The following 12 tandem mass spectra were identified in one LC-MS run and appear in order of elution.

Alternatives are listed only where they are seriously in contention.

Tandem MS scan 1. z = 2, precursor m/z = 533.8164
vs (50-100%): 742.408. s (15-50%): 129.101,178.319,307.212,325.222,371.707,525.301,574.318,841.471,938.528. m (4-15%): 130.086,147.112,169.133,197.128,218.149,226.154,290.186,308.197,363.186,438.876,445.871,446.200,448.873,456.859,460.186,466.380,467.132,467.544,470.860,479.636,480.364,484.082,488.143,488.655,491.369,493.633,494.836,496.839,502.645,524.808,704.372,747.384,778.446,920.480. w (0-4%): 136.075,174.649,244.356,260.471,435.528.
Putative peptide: KPVPAPTSAAK (99%)
Annotation: 742.41 (y8), 938.53 (y10), 307.21 (b3-H2O), 325.22 (b3), 129.10 (y1-H2O), 525.30 (precursor-NH3^2+), 574.32 (y6), 371.71 (y8^2+), 841.47 (y9), 524.81 (precursor-H2O^2+), 169.13 (int. PV-CO), 147.11 (y1), 218.15 (y2), 197.13 (int. PV), 226.15 (b2), 130.09 (y1-NH3), 308.20 (b3-NH3), 778.45 (b8)

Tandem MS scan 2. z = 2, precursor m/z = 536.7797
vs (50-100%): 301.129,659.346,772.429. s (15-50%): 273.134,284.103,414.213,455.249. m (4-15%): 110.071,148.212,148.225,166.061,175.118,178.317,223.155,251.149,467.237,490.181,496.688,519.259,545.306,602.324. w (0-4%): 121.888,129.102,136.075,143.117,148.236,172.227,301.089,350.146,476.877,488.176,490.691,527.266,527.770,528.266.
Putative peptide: YHLGGPSSVR (99%)
Annotation: 772.43 (y8), 301.13 (b2), 659.35 (y7), 455.25 (y9^2+), 414.21 (b3), 273.13 (a2), 110.07 (immonium H), 602.32 (y6), 545.31 (y5), 175.12 (y1), 251.15 (int. HL), 223.16 (int. HL-CO), 136.08 (immonium Y), 527.77 (precursor-H2O^2+)

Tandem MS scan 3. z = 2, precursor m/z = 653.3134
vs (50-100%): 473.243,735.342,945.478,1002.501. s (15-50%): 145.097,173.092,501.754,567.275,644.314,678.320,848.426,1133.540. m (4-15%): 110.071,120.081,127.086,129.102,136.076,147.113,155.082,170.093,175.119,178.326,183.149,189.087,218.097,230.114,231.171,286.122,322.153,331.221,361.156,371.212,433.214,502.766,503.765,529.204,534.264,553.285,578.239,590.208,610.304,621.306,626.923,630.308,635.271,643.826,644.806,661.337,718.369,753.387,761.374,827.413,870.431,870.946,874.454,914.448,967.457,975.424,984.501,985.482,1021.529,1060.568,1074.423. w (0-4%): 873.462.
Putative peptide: TAMGPLGGSTSGNR (99%)
Annotation: 735.34 (y8), 1002.50 (y11), 473.24 (y10^2+), 945.48 (y10), 501.75 (y11^2+), 678.32 (y7), 567.28 (y12^2+), 1133.54 (y12), 173.09 (b2), 848.43 (y9), 644.31 (precursor-H2O^2+), 145.10 (a2), 175.12 (y1), 286.12 (b3-H2O), 155.08 (b2-H2O), 433.21 (y4), 553.29 (b6-H2O), 361.16 (b4), 534.26 (y5), 189.09 (int. ST), 610.30 (b7-H2O), 985.48 (y11-NH3), 644.81 (precursor-NH3^2+)

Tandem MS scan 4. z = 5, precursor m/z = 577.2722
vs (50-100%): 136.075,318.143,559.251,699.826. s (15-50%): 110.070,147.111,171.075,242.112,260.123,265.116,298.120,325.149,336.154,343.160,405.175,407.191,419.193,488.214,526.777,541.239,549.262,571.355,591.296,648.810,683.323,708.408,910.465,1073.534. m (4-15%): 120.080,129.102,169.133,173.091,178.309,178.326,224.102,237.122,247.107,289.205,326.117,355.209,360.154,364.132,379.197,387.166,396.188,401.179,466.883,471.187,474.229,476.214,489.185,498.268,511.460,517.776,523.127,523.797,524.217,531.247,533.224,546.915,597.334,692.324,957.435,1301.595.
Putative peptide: RSTLIHGTEGEDSTPC(nem)YGQQEIHAK (99%)
Annotation: 699.83 (y11^2+), 136.08 (immonium Y), 648.81 (b12^2+), 683.32 (b13-H2O^2+), 526.78 (b10^2+), 591.30 (b11^2+), 571.36 (b5), 110.07 (immonium H), 708.41 (b6), 910.47 (y8), 147.11 (y1), 1073.53 (y9), 517.78 (b10-H2O^2+), 498.27 (b9^2+), 355.21 (y3), 692.32 (b13^2+), 597.33 (y5), 129.10 (y1-H2O), 1301.60 (y10), 466.88 (y11^3+)

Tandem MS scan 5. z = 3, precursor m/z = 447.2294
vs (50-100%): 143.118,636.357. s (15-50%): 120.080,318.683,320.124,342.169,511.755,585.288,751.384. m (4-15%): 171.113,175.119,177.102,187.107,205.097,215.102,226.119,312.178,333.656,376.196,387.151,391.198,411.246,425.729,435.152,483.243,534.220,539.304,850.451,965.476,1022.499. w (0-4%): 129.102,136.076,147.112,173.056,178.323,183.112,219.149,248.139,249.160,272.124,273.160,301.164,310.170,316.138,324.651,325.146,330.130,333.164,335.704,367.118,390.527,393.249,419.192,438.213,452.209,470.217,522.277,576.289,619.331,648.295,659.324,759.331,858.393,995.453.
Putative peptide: AVFGDVDPQVHR (99%)
Annotation: 636.36 (y5), 143.12 (a2), 120.08 (immonium F), 318.68 (y5^2+), 751.38 (y6), 320.12 (int. FGD), 511.76 (y9^2+), 585.29 (y10^2+), 171.11 (b2), 312.18 (y2), 411.25 (y3), 175.12 (y1), 1022.50 (y9), 205.10 (int. FG), 850.45 (y7), 187.11 (int. DV-CO), 539.30 (y4), 483.24 (y8^2+), 387.15 (int. GDVD), 965.48 (y8), 215.10 (int. DV), 376.20 (y6^2+), 425.73 (y7^2+), 226.12 (int. PQ), 177.10 (int. FG-CO), 619.33 (y5-NH3), 272.12 (int. GDV), 330.13 (int. DVD), 390.53 (y10^3+), 522.28 (y4-NH3), 419.19 (int. VFGD), 173.06 (int. GD), 576.29 (y10-H2O^2+), 310.17 (y5-NH3^2+)

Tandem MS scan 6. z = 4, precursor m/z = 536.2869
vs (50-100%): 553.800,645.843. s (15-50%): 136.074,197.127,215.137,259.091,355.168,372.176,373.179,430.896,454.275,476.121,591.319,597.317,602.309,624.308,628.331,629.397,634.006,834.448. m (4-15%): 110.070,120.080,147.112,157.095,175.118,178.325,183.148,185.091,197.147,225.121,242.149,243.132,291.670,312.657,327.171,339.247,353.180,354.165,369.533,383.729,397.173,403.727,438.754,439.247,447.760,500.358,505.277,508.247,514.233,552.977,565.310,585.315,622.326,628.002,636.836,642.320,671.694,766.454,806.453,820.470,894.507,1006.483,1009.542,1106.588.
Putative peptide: ELQDRPIPSPDQHEVLIR (99%)
Protein: BY PROTMAP: gi|472582556|gb|EMS20234.1| zinc-binding oxidoreductase [Rhodosporidium toruloides NP11] gi|647399124|emb|CDR43607.1| RHTO0S08e03422g1_1 [Rhodosporidium toruloides] (FGENESH: predicted gene_5.398, A0A0K3CEK0)
Annotation: 553.80 (y9^2+), 645.84 (y11^2+), 634.01 (y16^3+), 624.31 (b5-H2O), 597.32 (y10^2+), 834.45 (b7-H2O), 591.32 (y15^3+), 215.14 (a2), 430.90 (y11^3+), 629.40 (y5), 353.18 (b3-H2O), 439.25 (y7-NH3^2+), 766.45 (y6), 636.84 (y11-H2O^2+), 225.12 (b2-H2O), 500.36 (y4), 552.98 (y14^3+), 185.09 (int. PS), 312.66 (b5-H2O^2+), 1106.59 (y9), 354.17 (b3-NH3), 438.75 (y7-H2O^2+), 175.12 (y1), 110.07 (immonium H), 369.53 (y9^3+), 157.10 (int. PS-CO), 894.51 (y7), 447.76 (y7^2+), 505.28 (y8^2+), 383.73 (y6^2+), 1009.54 (y8), 642.32 (b5), 671.69 (y17^3+), 397.17 (int. PSPD), 242.15 (int. LQ), 243.13 (b2)

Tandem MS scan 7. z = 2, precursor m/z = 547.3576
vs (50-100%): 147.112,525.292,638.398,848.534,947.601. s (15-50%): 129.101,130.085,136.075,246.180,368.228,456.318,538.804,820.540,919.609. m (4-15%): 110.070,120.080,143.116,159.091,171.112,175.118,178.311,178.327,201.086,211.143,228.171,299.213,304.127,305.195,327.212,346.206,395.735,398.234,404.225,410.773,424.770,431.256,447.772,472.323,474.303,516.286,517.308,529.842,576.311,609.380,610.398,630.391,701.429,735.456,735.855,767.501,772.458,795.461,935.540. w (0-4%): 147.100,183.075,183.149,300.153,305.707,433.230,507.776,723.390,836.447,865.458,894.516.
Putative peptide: GIRPTLPLVK (99%)
Protein: F-box domain-containing protein (FGENESH: predicted gene_6.391, A0A0K3CF76)
Annotation: 848.53 (b8), 638.40 (b6), 147.11 (y1), 947.60 (b9), 368.23 (b7^2+), 246.18 (y2), 129.10 (y1-H2O), 919.61 (a9), 130.09 (y1-NH3), 820.54 (a8), 456.32 (y4), 327.21 (b3), 767.50 (y7), 424.77 (b8^2+), 474.30 (b9^2+), 610.40 (a6), 211.14 (int. LP), 143.12 (a2), 228.17 (y2-H2O), 171.11 (b2), 735.46 (b7), 183.15 (int. LP-CO)

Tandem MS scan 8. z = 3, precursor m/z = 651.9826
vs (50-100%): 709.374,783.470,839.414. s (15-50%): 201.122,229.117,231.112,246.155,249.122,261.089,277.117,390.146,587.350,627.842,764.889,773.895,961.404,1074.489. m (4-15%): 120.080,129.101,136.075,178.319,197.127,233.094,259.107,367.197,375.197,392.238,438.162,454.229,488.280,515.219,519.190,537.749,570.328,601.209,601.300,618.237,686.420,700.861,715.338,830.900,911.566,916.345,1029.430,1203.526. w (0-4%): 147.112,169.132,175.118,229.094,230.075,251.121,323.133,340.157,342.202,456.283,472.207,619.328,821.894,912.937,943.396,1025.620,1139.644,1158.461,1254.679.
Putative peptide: EFMEYDNNKPVVLEAR (99%)
Annotation: 783.47 (y7), 709.37 (y12^2+), 839.41 (y14^2+), 773.90 (y13^2+), 249.12 (a2), 627.84 (y11^2+), 261.09 (int. ME), 390.15 (b3-H2O), 764.89 (y13-H2O^2+), 587.35 (y5), 246.16 (y2), 277.12 (b2), 488.28 (y4), 570.33 (y10^2+), 120.08 (immonium F), 911.57 (y8), 375.20 (y3), 700.86 (y12-NH3^2+), 686.42 (y6), 136.08 (immonium Y), 259.11 (b2-H2O), 233.09 (int. ME-CO), 392.24 (y7^2+), 519.19 (b4-H2O), 830.90 (y14-NH3^2+), 197.13 (int. PV), 456.28 (y8^2+), 1254.68 (y11), 169.13 (int. PV-CO), 912.94 (y15^2+), 230.08 (int. DN), 619.33 (y11-NH3^2+), 1139.64 (y10), 175.12 (y1), 229.09 (int. NN), 342.20 (int. VLE)

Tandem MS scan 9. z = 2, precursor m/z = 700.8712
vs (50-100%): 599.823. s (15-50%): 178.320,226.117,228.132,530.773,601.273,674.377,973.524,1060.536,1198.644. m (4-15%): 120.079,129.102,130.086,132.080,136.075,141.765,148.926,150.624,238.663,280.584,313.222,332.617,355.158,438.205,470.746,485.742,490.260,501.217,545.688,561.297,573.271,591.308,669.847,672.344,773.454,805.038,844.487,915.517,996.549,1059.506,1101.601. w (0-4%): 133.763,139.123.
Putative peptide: TTPQEAVLASVER (99%)
Annotation: 599.82 (y11^2+), 973.52 (y9), 1198.64 (y11), 674.38 (y6), 844.49 (y8), 773.45 (y7), 561.30 (y5), 355.16 (int. PQE), 591.31 (y11-NH3^2+), 1101.60 (y10), 490.26 (y4)

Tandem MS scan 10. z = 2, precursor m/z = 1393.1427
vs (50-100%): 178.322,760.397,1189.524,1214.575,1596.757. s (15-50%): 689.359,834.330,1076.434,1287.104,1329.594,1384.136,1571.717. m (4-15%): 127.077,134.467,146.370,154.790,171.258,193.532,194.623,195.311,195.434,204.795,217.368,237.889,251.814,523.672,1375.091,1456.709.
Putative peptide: (pyro)-QTPSNAHDNQLPGIDGPGGADAPASTWK (90%)
Annotation: 1189.52 (b11), 1596.76 (y17), 1214.58 (y13), 760.40 (y7), 1384.14 (precursor-H2O^2+), 689.36 (y6), 1571.72 (b15), 1076.43 (b10), 1329.59 (y14), 834.33 (b8), 1287.10 (y26^2+)

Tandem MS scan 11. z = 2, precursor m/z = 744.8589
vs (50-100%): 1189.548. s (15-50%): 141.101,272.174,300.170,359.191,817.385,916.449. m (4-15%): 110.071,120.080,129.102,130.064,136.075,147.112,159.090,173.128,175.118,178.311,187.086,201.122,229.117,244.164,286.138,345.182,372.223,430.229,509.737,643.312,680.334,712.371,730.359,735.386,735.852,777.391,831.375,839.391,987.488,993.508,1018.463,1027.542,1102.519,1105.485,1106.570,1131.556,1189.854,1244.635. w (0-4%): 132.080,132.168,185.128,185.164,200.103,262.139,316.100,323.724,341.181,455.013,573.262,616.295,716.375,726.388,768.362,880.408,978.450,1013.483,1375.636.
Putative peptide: LWSDAVSNWAPDK (99%)
Annotation: 1189.55 (y11), 359.19 (y3), 272.17 (a2), 300.17 (b2), 817.39 (y7), 916.45 (y8), 1102.52 (y10), 430.23 (y4), 987.49 (y9), 159.09 (immonium W), 286.14 (int. DAV), 735.85 (precursor-H2O^2+), 147.11 (y1), 129.10 (y1-H2O), 730.36 (y6), 1375.64 (y12), 262.14 (y2), 573.26 (b5), 341.18 (y3-H2O)

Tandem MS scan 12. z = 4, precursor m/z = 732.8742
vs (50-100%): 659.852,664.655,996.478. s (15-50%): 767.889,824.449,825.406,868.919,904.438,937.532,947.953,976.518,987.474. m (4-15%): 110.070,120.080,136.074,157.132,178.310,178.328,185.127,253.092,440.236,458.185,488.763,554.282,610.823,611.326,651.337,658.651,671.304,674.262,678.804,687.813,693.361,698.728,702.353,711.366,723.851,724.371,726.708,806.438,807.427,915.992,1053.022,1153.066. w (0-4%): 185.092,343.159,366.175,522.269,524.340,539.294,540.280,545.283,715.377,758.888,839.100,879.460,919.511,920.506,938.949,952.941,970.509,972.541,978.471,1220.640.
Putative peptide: ALNDPLSLLPSASDSEPGSPTSPHLNRR (99%)
Annotation: 659.85 (y12^2+), 996.48 (y19^2+), 664.66 (y19^3+), 767.89 (y14^2+), 868.92 (y16^2+), 947.95 (y18^2+), 987.47 (y19-H2O^2+), 824.45 (b8), 904.44 (y17^2+), 937.53 (b9), 825.41 (y15^2+), 440.24 (y12^3+), 157.13 (a2), 702.35 (y20^3+), 806.44 (b8-H2O), 611.33 (y11^2+), 724.37 (y13^2+), 185.13 (b2), 651.34 (y12-NH3^2+), 807.43 (b8-NH3), 693.36 (b7-H2O), 711.37 (b7), 110.07 (immonium H), 1053.02 (y20^2+), 458.19 (int. PSASD), 920.51 (b9-NH3), 343.16 (int. LND), 539.29 (y9^2+), 524.34 (int. PLSLL), 758.89 (y14-H2O^2+), 185.09 (int. PS), 938.95 (y18-H2O^2+), 839.10 (y24^3+)

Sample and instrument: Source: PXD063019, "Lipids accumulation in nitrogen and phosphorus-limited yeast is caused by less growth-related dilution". The study's record names Yarrowia lipolytica and Rhodotorula toruloides. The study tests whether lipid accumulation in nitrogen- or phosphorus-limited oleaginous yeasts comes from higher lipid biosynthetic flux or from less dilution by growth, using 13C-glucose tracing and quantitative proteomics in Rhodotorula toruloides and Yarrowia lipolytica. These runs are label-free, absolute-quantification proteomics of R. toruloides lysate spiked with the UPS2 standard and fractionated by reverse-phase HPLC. Conditions of this sample: strain: IFO0880; material: cells; method: label-free data-dependent acquisition, Orbitrap Fusion Lumos. Enzyme used for proteolysis: trypsin. Fragmentation = HCD.